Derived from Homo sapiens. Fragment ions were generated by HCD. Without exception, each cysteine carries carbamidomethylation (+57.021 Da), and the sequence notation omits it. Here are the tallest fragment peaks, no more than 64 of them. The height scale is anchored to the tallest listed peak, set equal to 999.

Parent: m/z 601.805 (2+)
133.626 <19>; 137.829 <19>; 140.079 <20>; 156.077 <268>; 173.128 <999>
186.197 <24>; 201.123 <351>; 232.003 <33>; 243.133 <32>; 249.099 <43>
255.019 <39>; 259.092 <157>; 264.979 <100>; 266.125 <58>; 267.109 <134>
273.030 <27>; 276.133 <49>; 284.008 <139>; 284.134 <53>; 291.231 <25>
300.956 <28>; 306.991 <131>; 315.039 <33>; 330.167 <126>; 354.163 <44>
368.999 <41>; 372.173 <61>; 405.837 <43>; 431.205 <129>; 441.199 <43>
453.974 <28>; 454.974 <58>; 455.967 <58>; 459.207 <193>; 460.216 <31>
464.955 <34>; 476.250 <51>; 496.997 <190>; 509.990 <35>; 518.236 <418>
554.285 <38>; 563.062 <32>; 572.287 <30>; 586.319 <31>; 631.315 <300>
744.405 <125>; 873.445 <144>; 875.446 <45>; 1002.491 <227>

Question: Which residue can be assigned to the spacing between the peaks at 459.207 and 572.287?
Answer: The observed gap, 113.080, agrees with the residue mass of leucine or isoleucine (L/I), 113.084.

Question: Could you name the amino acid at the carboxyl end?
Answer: H = histidine.

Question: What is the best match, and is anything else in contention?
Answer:
1. SIEEILSFQH - 0.99

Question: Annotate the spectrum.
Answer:
173.128  a2
518.236  y4
201.123  b2
631.315  y5
156.077  y1
1002.491  y8
459.207  b4
259.092  int. EE
873.445  y7
267.109  y2-NH3
431.205  y3
330.167  b3
744.405  y6
266.125  y2-H2O
284.134  y2
476.250  int. LSFQ
276.133  int. FQ
441.199  b4-H2O
554.285  b5-H2O
243.133  int. IE
572.287  b5

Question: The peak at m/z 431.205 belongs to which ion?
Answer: m/z 431.205 is assigned as y3, that is, the last 3 residues (FQH), charge 1+.